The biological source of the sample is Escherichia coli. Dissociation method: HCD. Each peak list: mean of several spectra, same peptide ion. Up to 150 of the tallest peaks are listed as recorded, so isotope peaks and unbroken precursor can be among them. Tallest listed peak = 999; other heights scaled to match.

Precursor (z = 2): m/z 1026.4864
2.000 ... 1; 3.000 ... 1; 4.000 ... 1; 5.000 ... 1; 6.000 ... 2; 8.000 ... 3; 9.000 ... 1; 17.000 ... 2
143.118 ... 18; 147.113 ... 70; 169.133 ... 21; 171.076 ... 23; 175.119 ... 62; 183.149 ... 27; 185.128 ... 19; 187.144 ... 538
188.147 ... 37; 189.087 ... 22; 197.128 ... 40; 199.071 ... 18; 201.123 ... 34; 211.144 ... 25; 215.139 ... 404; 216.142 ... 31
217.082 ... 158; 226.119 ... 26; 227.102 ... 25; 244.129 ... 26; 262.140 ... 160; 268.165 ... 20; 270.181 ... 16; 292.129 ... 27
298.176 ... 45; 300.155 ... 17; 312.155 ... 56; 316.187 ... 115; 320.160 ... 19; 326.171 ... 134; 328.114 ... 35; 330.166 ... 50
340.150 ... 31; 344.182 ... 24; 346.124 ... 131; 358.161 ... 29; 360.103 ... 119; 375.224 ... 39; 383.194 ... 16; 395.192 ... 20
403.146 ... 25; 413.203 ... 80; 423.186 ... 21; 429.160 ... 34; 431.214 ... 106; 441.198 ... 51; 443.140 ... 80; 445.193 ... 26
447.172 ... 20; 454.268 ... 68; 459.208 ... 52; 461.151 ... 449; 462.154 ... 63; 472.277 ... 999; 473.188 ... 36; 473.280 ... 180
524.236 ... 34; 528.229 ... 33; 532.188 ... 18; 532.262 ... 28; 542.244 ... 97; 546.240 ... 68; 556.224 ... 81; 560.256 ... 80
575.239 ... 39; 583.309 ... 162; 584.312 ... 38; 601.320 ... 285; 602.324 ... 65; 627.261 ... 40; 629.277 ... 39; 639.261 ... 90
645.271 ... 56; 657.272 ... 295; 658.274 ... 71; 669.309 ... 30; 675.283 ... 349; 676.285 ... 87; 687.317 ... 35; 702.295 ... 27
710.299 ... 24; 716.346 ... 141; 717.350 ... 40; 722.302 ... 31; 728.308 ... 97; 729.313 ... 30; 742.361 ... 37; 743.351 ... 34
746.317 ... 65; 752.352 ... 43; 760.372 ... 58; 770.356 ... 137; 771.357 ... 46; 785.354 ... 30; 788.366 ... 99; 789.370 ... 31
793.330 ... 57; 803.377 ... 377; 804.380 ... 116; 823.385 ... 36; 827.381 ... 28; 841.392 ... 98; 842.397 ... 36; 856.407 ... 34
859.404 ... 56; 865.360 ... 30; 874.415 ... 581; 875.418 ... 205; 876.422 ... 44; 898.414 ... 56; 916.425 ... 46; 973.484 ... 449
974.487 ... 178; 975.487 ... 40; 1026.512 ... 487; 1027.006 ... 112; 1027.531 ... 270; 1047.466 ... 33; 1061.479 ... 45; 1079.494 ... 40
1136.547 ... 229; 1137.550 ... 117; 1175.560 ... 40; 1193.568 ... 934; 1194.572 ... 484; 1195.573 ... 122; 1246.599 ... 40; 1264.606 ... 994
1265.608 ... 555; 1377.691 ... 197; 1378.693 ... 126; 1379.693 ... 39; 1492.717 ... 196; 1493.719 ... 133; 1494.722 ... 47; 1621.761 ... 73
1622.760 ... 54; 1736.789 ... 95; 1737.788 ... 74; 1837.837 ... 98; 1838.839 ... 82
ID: TLTDEDIAGYVASDEPLDK
Reliability: 99%
Formula: C88H138N20O36
Bonds covered: 17 of 18
Protein match: dTTP/UTP pyrophosphatase (yhdE, P25536)
Identified fragments: y1 147.113 | int. PL-CO 183.149 | int. IA 185.128 | a2 187.144 | a2 M+1 188.147 | int. TD-CO 189.087 | b2-H2O 197.128 | int. TD-H2O 199.071 | int. PL 211.144 | b2 215.139 | b2 M+1 216.142 | int. TD 217.082 | int. EP 227.102 | y2-H2O 244.129 | y2 262.140 | int. AGY 292.129 | b3-H2O 298.176 | int. DIA 300.155 | int. LTD-H2O 312.155 | b3 316.187 | int. GYV 320.160 | int. PLD 326.171 | int. TDE-H2O 328.114 | int. LTD 330.166 | int. EDI-H2O 340.150 | int. TDE 346.124 | int. EDI 358.161 | int. DED 360.103 | y3 375.224 | int. ASDE 403.146 | b4-H2O 413.203 | int. SDEP 429.160 | b4 431.214 | y4-H2O 454.268 | int. LTDE 459.208 | int. TDED 461.151 | int. TDED M+1 462.154 | y4 472.277 | int. DEDI 473.188 | y4 M+1 473.280 | a5 532.262 | b5-H2O 542.244 | b5 560.256 | y5-H2O 583.309 | y5-H2O M+1 584.312 | y5 601.320 | y5 M+1 602.324 | b6-H2O 657.272 | b6-H2O M+1 658.274 | b6 675.283 | b6 M+1 676.285 | y6 716.346 | y6 M+1 717.350 | a7 760.372 | b7-H2O 770.356 | b7-H2O M+1 771.357 | b7 788.366 | b7 M+1 789.370 | y7 803.377 | y7 M+1 804.380 | b8-H2O 841.392 | b8-H2O M+1 842.397 | y8-H2O 856.407 | b8 859.404 | y8 874.415 | y8 M+1 875.418 | y8 M+2 876.422 | b9-H2O 898.414 | b9 916.425 | y9 973.484 | y9 M+1 974.487 | y9 M+2 975.487 | b10-H2O 1061.479 | b10 1079.494 | y10 1136.547 | y10 M+1 1137.550 | y11-H2O 1175.560 | y11 1193.568 | y11 M+1 1194.572 | y11 M+2 1195.573 | y12-H2O 1246.599 | y12 1264.606 | y12 M+1 1265.608 | y13 1377.691 | y13 M+1 1378.693 | y13 M+2 1379.693 | y14 1492.717 | y14 M+1 1493.719 | y14 M+2 1494.722 | y15 1621.761 | y15 M+1 1622.760 | y16 1736.789 | y16 M+1 1737.788 | y17 1837.837 | y17 M+1 1838.839